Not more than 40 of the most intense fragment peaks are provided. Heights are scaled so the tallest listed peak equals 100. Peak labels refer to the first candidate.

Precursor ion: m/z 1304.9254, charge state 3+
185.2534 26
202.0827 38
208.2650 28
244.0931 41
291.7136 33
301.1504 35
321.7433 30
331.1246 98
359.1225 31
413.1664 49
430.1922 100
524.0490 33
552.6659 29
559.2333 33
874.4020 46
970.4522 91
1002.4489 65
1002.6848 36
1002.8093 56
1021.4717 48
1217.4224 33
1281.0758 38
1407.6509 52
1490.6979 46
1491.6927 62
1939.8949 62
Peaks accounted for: y7 at 874.4020, y8 +F at 1021.4717, y12 at 1407.6509, y18(2+) at 1002.4489, b3 +VSN at 301.1504, b4 +E at 430.1922, y13-CH4SO at 1490.6979, y18-CH4SO at 1939.8949, y18-CH4SO(2+) at 970.4522, b4-NH3 at 413.1664, internal-SNE at 331.1246, y13-CH4SO isotope at 1491.6927
Rank 1: VSNEVEFFTALDDLAEEPGSAHM(+15.99)GSLEFNSATYYR
Match confidence: 60%
Could also be: none
Neutral mass: 3911.754 Da

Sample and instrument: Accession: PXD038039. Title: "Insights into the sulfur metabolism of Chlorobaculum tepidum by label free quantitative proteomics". Sample species: Chlorobaculum tepidum TLS. Sample details: material: whole cell lysate; time: 40 hours post incubation. For digestion, trypsin was used. Ions fragmented via HCD.